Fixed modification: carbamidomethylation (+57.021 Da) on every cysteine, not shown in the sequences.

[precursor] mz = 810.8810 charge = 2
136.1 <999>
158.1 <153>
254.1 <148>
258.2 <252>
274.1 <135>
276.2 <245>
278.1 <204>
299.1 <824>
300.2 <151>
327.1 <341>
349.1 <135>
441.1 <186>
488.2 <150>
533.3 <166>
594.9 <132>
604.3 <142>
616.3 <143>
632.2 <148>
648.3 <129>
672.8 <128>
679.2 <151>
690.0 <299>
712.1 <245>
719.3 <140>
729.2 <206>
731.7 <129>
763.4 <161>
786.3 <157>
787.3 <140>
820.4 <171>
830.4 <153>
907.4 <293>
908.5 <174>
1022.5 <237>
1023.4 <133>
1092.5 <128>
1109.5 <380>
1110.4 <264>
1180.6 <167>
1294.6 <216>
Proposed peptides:
- YYNASDSGFQLVEK: high, 99%
Mods: none | Share of listed intensity explained: 54% | From protein: NAD(P)H-quinone oxidoreductase chain 4 2 (ndhD2, Q10ZG8) | Taxon: Trichodesmium erythraeum
Annotated peaks:
258.2 → y2-18
276.2 → y2
299.1 → a2
327.1 → b2
441.1 → b3
488.2 → y4
616.3 → y5
648.3 → y12(2+)
729.2 → y13(2+)
763.4 → y6
820.4 → y7
907.4 → y8
908.5 → y8+i
1022.5 → y9
1023.4 → y9+i
1092.5 → y10-17
1109.5 → y10
1110.4 → y10+i
1180.6 → y11
1294.6 → y12

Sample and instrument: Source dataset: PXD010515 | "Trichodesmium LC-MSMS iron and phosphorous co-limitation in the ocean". The sample under study is from Trichodesmium erythraeum IMS101. Experimental condition: strain: IMS101. The sample was digested using trypsin. What were the spectra measured on? Orbitrap Fusion. Fragment m/z values are accurate only to about 0.5.